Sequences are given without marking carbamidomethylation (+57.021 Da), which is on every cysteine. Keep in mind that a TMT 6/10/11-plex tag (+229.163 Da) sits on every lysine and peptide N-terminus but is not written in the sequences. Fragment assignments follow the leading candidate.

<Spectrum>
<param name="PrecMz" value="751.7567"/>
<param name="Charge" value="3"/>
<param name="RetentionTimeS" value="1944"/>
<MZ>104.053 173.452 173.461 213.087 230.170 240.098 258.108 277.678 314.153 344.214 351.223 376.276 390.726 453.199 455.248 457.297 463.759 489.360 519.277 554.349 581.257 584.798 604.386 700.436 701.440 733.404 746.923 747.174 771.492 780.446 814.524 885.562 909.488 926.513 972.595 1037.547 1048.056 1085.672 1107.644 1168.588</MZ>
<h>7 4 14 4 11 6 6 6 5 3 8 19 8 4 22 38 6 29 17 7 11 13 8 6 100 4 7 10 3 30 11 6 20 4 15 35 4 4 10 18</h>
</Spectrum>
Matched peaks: 376.28 y(1) +K; 489.36 y(2) +I; 604.39 y(3) +D; 701.44 y(4) +P; 351.22 y(4)^2; 814.52 y(5) +L; 885.56 y(6) +A; 972.60 y(7) +S; 1085.67 y(8) +I; 344.21 b(1) +N; 457.30 b(2) +L; 554.35 b(3) +P; 780.45 b(5) +PE; 909.49 b(6) +E; 1037.55 b(7) +Q; 1168.59 b(8) +M; 213.09 internal PD; 240.10 internal EQ-H2O; 258.11 internal EQ; 453.20 internal PPEE; 581.26 internal PPEEQ; 104.05 immonium M; 230.17 tag ion
ID: NLPPEEQMISALPDIK
Match confidence: 99%
PTMs: only the fixed ones | Calculated mass: 2252.2492 Da | Error: -0.4 ppm | Intensity explained: 74% | Organism: Homo sapiens | Residues whose order the peaks leave open: P4-E5

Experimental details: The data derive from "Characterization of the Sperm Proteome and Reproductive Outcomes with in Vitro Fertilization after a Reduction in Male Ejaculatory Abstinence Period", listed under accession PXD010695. Organism: Homo sapiens. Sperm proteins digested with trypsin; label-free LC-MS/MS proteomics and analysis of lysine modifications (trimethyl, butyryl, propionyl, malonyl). The sample: material: sperm from semen; clinical group: normal. Proteins were subjected to digestion with trypsin. Instrument: Orbitrap Fusion (fragmentation by HCD).